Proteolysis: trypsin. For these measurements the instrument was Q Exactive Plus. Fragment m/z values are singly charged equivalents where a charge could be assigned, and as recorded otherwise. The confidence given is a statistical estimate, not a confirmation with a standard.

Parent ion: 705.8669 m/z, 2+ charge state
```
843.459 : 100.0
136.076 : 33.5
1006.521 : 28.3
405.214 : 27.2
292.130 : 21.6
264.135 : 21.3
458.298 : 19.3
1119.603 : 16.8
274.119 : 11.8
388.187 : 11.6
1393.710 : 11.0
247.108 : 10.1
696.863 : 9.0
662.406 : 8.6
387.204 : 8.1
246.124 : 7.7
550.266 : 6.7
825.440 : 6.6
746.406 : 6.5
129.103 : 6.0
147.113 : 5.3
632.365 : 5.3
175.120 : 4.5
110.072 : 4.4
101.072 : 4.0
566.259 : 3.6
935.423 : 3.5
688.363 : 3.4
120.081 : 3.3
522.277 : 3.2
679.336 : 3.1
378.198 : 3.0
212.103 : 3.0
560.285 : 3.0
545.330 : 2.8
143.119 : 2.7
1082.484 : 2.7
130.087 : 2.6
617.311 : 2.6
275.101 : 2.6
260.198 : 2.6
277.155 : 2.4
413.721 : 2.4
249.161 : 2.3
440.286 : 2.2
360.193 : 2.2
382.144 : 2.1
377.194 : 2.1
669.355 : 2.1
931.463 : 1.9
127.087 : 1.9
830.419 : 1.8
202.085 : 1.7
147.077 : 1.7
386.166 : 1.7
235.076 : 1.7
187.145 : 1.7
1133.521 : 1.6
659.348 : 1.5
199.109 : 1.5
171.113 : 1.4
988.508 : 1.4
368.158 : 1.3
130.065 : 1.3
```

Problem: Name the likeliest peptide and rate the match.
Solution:
1) QYLYPNSSPTIK - 0.99

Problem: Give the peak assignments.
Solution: y1 (147.113), y2 (260.198), y4 (458.298), y5 (545.330), y6 (632.365), y7 (746.406), y8 (843.459), y9 (1006.521), y10 (1119.603), b2 (292.130), b3 (405.214), y1-H2O (129.103), y1-NH3 (130.087), y4-H2O (440.286), y8-NH3 2+ (413.721), y9-H2O (988.508), b2-H2O (274.119), b2-NH3 (275.101), b3-H2O (387.204), b3-NH3 (388.187), b4-H2O (550.266), b8-H2O (935.423), b10-H2O (1133.521), a1 (101.072), a2 (264.135), parent-H2O 2+ (696.863), int(PT-CO) (171.113), int(PT) (199.109), int(PN) (212.103), int(YL-CO) (249.161), int(YL) (277.155), int(PNSS) (386.166), imm(Y) (136.076)

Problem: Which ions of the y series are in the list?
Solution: y1, y2, y4, y5, y6, y7, y8, y9 and y10.

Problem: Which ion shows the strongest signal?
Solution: m/z 843.459: y8, the last 8 residues (PNSSPTIK), charge 1+.

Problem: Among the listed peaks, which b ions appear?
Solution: b2 and b3.

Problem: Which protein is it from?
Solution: Glycosyltransferase (HWQ14_12990, A0A7H8UGD7), residues 185 to 196.